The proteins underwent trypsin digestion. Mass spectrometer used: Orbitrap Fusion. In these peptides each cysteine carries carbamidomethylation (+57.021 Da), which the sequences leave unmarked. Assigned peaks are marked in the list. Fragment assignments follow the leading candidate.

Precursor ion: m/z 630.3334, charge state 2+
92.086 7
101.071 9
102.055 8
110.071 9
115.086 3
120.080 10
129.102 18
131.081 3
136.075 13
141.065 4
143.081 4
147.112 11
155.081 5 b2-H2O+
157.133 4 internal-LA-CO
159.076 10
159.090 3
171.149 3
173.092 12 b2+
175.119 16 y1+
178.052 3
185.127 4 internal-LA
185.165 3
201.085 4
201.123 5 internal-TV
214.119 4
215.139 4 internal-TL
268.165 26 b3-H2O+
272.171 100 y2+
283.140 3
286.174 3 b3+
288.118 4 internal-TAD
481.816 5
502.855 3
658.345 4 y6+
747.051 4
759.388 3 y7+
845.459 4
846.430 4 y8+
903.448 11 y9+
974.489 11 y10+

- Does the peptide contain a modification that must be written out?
  Negative.

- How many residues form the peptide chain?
  The peptide has 13 residues.

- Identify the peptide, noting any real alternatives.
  {"ATLAGSTVTADPR": 0.99}

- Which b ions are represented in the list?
  b2 and b3.

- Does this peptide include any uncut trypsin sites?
  None present.